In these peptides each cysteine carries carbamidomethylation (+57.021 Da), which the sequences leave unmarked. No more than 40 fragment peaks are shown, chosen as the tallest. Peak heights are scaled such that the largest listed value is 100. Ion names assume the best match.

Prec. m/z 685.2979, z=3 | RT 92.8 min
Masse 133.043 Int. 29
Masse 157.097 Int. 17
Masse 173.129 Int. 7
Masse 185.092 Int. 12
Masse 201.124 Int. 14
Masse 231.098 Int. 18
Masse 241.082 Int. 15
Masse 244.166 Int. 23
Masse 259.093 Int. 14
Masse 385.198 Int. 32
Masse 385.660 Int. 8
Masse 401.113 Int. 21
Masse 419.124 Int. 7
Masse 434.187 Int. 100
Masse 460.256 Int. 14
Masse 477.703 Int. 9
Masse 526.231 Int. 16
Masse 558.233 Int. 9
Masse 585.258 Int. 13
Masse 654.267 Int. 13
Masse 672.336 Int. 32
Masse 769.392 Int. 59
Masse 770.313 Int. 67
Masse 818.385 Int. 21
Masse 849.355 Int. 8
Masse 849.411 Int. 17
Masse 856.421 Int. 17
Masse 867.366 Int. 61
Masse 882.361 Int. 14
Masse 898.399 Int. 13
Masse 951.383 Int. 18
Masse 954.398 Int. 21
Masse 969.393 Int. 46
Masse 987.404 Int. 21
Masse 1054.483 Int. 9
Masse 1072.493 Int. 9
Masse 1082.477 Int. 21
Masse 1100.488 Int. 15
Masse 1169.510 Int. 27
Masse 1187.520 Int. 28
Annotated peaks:
244.166  y2 +PK
558.233  y4 +FS[Phospho]
770.313  y6 +PD
385.660  y6²⁺
867.366  y7 +P
434.187  y7²⁺
954.398  y8 +S
477.703  y8²⁺
818.385  y14²⁺
898.399  y15²⁺ +C
259.093  b2 +EE
419.124  b3 +C
987.404  b8
1100.488  b9 +I
1187.520  b10 +S
157.097  y3-H3PO4²⁺
460.256  y4-H3PO4
672.336  y6-H3PO4
769.392  y7-H3PO4
849.355  y7-H2O
385.198  y7-H3PO4²⁺
856.421  y8-H3PO4
849.411  y15-H3PO4²⁺
241.082  b2-H2O
401.113  b3-H2O
654.267  b5-H2O
882.361  b7-H2O
969.393  b8-H2O
1082.477  b9-H2O
1169.510  b10-H2O
585.258  b10-H2O²⁺
231.098  a2
1072.493  a9
173.129  int(SI-CO)
185.092  int(SP)
201.124  int(SI)
133.043  immonium C(cam)
Assignment: EECPRPMSISPPDFS[Phospho]PK, 0.99
Modifications: phosphorylation on S15
Molecular formula: C85H133N22O31PS2
Calculated mass: 2052.8686 Da
Mass error: +1.6 ppm
Explained intensity: 95%
Backbone bonds with an ion: 8 of 16
From protein: Microtubule-associated protein 1B (MAP1B, P46821)
Taxon: Homo sapiens
Residues whose order the peaks leave open: P4-S8, P12-D13, F14-S15, P16-K17

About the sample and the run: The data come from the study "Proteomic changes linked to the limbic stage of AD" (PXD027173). The material is from Homo sapiens. The sample: material: brain tissue, entorhinal cortex; clinical group: Alzheimer's disease (Braak stage III-IV); extract: Fe(III)-IMAC phosphopeptide enrichment. Proteolytic enzyme: trypsin. Setup: Q Exactive HF, HCD.